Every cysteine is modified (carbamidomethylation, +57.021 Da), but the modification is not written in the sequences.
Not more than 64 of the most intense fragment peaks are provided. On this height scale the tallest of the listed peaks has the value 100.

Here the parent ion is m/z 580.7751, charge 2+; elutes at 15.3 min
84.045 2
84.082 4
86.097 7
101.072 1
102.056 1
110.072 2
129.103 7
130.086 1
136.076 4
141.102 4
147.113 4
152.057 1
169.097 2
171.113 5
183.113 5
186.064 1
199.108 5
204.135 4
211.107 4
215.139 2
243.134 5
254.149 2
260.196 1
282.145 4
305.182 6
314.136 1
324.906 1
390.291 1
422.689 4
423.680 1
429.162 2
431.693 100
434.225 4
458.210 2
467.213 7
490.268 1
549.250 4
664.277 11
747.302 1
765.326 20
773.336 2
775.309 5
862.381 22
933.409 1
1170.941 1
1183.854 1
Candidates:
* QVAPTDDETGK [very high]
Modifications: none
Precursor error: -0.0 ppm
Explained intensity: 84%
Species: Homo sapiens
Precursor neutral mass: 1159.536 Da
Order not shown by the fragments: Q1-V2
Ions assigned: y(8)++ 431.69, y(8) 862.38, y(7) 765.33, y(6) 664.28, y(1)-H2O 129.10, y(9)++ 467.21, y(3) 305.18, internal PT 199.11, internal VA 171.11, b(2)-NH3 211.11, y(1) 147.11, y(4) 434.23, y(8)-H2O++ 422.69, y(2) 204.14, y(5) 549.25, b(3)-NH3 282.15, K-NH3 immonium 84.08, internal AP-CO 141.10, E-H2O immonium 84.05, internal AP 169.10, internal PTDD 429.16, y(9)-H2O++ 458.21, internal PTD 314.14, E immonium 102.06, y(9) 933.41, a(1) 101.07, y(1)-NH3 130.09

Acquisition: The analysed material came from Homo sapiens. Fragmentation technique: HCD.